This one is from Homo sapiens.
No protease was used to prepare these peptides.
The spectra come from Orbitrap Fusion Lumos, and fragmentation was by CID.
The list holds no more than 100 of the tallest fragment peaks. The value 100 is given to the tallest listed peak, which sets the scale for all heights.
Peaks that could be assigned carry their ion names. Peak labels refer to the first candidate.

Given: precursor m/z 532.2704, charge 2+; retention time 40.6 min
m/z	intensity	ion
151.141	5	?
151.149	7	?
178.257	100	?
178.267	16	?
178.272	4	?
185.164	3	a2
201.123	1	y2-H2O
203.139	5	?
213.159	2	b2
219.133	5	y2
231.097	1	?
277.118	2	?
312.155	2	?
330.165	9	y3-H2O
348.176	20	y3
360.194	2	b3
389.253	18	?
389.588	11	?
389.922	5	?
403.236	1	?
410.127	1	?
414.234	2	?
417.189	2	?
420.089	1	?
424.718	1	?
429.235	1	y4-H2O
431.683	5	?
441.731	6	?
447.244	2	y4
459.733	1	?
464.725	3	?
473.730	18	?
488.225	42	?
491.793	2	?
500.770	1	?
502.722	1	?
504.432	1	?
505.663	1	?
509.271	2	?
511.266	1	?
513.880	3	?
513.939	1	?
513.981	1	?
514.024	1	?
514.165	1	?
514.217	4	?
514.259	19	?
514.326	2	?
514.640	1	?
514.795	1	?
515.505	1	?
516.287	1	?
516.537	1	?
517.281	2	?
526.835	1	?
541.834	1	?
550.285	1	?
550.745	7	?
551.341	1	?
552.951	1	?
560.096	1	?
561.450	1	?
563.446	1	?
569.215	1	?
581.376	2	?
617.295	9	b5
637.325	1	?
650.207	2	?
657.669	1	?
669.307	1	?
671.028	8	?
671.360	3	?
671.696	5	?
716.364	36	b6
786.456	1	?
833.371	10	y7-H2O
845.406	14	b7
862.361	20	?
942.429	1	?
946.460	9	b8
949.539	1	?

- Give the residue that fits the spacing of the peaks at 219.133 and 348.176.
  Observed 129.043, residue mass 129.043, matched to glutamate (E).

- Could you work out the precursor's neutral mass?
  1062.526 Da; that is (m/z − 1.00728) times 2.

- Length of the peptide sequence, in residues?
  Residues: 9.

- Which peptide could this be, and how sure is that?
  IVM[+15.9949]QEVETV (prob. 99%)

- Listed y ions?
  y2, y3 and y4.

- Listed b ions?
  b2, b3, b5, b6, b7 and b8.